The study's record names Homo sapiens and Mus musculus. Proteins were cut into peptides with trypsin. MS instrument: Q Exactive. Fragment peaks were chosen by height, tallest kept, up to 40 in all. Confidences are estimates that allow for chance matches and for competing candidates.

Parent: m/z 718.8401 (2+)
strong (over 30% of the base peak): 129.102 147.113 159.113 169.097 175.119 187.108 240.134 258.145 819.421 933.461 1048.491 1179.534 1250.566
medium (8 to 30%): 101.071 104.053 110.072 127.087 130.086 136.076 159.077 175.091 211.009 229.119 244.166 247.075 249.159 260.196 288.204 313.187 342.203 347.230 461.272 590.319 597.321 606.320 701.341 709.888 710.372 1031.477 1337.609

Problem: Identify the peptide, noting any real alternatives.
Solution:
1. VSAMDNTQENSLK: 0.99

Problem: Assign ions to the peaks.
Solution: 101.071 immonium Q, 104.053 immonium M, 129.102 y1-H2O+, 130.086 y1-NH3+, 147.113 y1+, 159.077 internal SA, 159.113 a2+, 169.097 b2-H2O+, 187.108 b2+, 240.134 b3-H2O+, 247.075 internal MD, 258.145 b3+, 260.196 y2+, 347.230 y3+, 461.272 y4+, 590.319 y5+, 701.341 y6-NH3+, 819.421 y7+, 933.461 y8+, 1048.491 y9+, 1179.534 y10+, 1250.566 y11+, 1337.609 y12+

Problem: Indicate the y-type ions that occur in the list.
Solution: y1, y2, y3, y4, y5, y7, y8, y9, y10, y11 and y12.